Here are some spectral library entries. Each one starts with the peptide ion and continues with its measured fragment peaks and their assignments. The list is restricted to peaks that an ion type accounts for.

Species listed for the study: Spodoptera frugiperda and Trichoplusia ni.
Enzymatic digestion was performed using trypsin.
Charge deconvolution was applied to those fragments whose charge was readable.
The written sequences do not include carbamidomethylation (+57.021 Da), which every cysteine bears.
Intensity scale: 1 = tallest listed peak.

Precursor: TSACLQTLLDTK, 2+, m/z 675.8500
129.10=0.99 = y1-H2O
130.09=0.46 = y1-NH3
133.04=0.77 = imm. C(cam)
147.11=0.78 = y1
161.09=0.64 = a2
171.08=1.00 = b2-H2O
189.09=0.53 = b2
242.11=0.65 = b3-H2O
248.16=0.94 = y2
363.19=0.53 = y3
476.27=0.47 = y4
589.36=0.26 = y5
690.40=0.59 = y6
801.44=0.42 = y7-NH3
818.46=0.36 = y7
931.55=0.60 = y8
1091.57=0.29 = y9
1162.61=0.23 = y10
Posterior probability: 99%

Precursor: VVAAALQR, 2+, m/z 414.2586
115.09=0.06 = internal-AA-CO
143.08=0.05 = internal-AA
143.12=0.04 = internal-VA-CO
158.09=0.07 = y1-NH3
171.11=0.04 = internal-VA
171.15=0.90 = a2
175.12=0.32 = y1
199.14=0.31 = b2
214.12=0.13 = internal-AAA
242.15=0.05 = internal-LQ
270.18=0.07 = b3
286.15=0.11 = y2-NH3
303.18=0.04 = y2
399.24=0.04 = y3-NH3
416.26=0.06 = y3
487.30=0.15 = y4
558.34=0.21 = y5
629.37=1.00 = y6
728.44=0.12 = y7
Posterior probability: 99%

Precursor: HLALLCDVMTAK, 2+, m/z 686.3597
110.07=1.00 = imm. H
129.10=0.32 = y1-H2O
130.09=0.25 = y1-NH3
133.04=0.14 = imm. C(cam)
147.11=0.35 = y1
173.09=0.06 = internal-TA
185.13=0.06 = internal-LA
201.12=0.07 = y2-NH3
218.15=0.08 = y2
223.16=0.50 = a2
251.15=0.53 = b2
304.18=0.18 = b3-H2O
319.20=0.10 = y3
322.19=0.10 = b3
375.13=0.06 = internal-CDV
435.27=0.07 = b4
450.24=0.08 = y4
823.41=0.11 = b7
922.48=0.07 = b8
1121.56=0.12 = y10
Posterior probability: 99%

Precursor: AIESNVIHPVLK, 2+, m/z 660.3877
110.07=0.34 = imm. H
129.10=0.32 = y1-H2O
130.09=0.14 = y1-NH3
147.11=0.37 = y1
157.13=1.00 = a2
185.13=0.39 = b2
242.19=0.07 = y2-H2O
260.20=0.37 = y2
310.21=0.09 = internal-PVL
314.17=0.06 = b3
456.32=0.53 = y4
593.38=0.15 = y5
706.46=0.16 = y6
961.51=0.07 = b9
Posterior probability: 99%

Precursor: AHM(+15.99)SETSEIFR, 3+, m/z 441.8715
110.07=0.71 = imm. H
120.08=0.67 = imm. F
158.09=0.22 = y1-NH3
171.08=0.16 = internal-TS-H2O
175.12=1.00 = y1
181.11=0.11 = a2
189.09=0.13 = internal-TS
199.07=0.14 = internal-SE-H2O
209.10=0.65 = b2
217.08=0.17 = internal-SE
235.07=0.10 = internal-M(+15.99)S
292.14=0.15 = b3-CH4SO
305.16=0.33 = y2-NH3
322.19=0.72 = y2
356.14=0.25 = b3
425.16=0.09 = b4-H2O
435.27=0.79 = y3
546.30=0.19 = y4-H2O
554.21=0.08 = b5-H2O
564.31=0.46 = y4
572.21=0.13 = b5
633.34=0.08 = y5-H2O
651.35=0.48 = y5
752.39=0.12 = y6
Posterior probability: 99%